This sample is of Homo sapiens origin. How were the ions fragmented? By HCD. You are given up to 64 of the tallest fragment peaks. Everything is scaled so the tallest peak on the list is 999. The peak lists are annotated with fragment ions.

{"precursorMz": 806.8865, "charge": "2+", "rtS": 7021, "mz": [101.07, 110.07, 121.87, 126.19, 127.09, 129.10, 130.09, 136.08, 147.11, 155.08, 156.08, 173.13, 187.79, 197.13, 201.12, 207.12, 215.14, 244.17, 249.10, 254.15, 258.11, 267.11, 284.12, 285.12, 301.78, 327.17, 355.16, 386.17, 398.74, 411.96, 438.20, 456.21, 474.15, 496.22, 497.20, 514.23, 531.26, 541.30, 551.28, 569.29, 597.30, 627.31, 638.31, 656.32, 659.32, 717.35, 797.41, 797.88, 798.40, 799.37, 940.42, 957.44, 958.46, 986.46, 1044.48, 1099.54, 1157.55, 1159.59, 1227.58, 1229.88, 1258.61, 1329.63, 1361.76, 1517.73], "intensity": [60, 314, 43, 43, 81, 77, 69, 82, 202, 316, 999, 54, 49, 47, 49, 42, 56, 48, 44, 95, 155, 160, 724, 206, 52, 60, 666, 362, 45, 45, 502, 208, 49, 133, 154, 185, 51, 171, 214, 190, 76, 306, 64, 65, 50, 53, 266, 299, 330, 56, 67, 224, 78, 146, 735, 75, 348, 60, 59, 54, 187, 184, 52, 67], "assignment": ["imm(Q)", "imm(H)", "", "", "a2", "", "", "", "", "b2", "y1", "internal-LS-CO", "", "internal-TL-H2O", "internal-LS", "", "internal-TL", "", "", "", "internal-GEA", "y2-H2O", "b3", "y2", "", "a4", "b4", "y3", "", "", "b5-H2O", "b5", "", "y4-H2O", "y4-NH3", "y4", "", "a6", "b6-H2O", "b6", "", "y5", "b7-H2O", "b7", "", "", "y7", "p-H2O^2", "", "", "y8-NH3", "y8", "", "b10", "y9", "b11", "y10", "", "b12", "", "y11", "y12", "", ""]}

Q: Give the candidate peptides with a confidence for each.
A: PGEATLSC(+57.02)GLLQTEH
Probability: 99%
Other contenders: none found

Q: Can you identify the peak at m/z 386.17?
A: The peak at m/z 386.17 is y3: the last 3 residues (TEH), charge 1+.

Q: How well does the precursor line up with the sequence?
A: Expected m/z 806.8854; deviation +1.3 ppm.